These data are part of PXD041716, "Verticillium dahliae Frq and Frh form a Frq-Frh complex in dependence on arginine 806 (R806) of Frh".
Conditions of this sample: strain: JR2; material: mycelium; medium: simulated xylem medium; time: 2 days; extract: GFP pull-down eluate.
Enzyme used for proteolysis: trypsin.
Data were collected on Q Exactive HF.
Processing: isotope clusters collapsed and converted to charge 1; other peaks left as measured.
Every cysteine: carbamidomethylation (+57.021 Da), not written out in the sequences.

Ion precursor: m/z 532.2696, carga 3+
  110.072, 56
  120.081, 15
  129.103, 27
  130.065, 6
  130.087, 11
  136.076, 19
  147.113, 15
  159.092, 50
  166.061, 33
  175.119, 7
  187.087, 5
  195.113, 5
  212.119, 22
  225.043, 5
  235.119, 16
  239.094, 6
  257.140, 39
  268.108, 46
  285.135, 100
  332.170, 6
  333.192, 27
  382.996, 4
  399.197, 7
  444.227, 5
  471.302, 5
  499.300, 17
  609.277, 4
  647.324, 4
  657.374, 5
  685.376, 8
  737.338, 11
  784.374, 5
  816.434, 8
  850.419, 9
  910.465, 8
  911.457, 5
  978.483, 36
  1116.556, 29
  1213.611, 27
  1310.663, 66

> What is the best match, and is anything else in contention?
FHPPHYNQLQWK
P(correct): 99%
Next best: none

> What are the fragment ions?
b2 (285.135); y10 (1310.663); imm H (110.072); imm W (159.092); a2 (257.140); y8 (1116.556); y1-H2O (129.103); y9 (1213.611); y2 (333.192); imm Y (136.076); internal HP (235.119); imm F (120.081); y1 (147.113); y1-NH3 (130.087); internal PPHYNQ (737.338); y6 (816.434); internal HPP (332.170); y3-NH3 (444.227); internal PP (195.113); y10-NH3++ (647.324); internal PPHYN (609.277)

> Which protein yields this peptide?
fructose-2,6-bisphosphate 2-phosphatase (BJF96_g1265, A0A2J8EHX3), residues 292 to 303.